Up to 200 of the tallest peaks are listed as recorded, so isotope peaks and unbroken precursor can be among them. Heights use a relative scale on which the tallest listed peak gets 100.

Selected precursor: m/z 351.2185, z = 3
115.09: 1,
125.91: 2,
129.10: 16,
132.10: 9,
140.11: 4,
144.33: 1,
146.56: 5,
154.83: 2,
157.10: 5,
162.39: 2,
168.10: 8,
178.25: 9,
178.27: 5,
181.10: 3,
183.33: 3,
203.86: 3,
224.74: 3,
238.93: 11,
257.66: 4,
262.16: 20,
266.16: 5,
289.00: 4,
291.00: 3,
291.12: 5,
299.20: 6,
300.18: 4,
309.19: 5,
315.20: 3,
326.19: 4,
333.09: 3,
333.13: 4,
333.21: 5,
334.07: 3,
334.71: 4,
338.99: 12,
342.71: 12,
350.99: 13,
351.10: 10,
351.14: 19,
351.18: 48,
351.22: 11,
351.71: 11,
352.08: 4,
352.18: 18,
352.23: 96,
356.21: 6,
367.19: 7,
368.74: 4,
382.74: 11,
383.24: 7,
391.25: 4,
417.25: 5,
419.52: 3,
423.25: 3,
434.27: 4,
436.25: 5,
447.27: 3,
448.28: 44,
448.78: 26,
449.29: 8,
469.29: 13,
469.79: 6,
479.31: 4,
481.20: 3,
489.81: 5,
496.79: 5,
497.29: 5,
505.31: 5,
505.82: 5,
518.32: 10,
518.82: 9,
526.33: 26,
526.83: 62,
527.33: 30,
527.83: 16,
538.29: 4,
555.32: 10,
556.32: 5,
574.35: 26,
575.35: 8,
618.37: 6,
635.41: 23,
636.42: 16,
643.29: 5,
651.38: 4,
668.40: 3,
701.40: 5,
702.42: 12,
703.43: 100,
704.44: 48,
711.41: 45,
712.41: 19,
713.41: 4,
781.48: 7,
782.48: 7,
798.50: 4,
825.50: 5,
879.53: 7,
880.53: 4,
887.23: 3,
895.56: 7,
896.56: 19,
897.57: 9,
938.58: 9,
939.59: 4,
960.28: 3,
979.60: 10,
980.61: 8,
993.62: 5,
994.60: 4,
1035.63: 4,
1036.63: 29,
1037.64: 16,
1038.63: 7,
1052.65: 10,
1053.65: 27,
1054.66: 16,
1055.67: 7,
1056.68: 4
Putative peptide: GVPFRHLLL, 99%
Modifications: none; Molecular formula: C51H82N14O10; Matched intensity: 27%; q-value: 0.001; From protein: T-cell surface glycoprotein CD4 (CD4, P01730); Residues: 4-12; Protein's organism: Homo sapiens; Measured neutral mass: 1050.634 Da
Peak labels: {"129.10": "a2", "132.10": "y1", "157.10": "b2", "351.22": "prec³⁺", "356.21": "c6²⁺", "391.25": "y6-NH3²⁺", "448.28": "y7²⁺", "448.78": "y7²⁺ iso1", "449.29": "y7²⁺ iso2", "469.29": "c8²⁺", "469.79": "c8²⁺ iso1", "479.31": "z4", "489.81": "z8²⁺", "526.33": "prec²⁺", "538.29": "PFRH internal", "574.35": "c5", "575.35": "c5 iso1", "635.41": "z5", "636.42": "z5+H", "651.38": "PFRHL internal", "711.41": "c6", "712.41": "c6 iso1", "713.41": "c6 iso2", "781.48": "y6-NH3", "782.48": "y6-NH3 iso1", "798.50": "y6", "879.53": "z7", "895.56": "y7"}

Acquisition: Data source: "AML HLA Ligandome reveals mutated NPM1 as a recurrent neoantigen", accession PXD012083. In terms of species, the sample is from Homo sapiens. Experimental condition: clinical group: acute myeloid leukemia; extract: HLA-bound peptides (immunoprecipitation). No protease digestion was performed before the peptides were measured. Dissociation method: EThcD.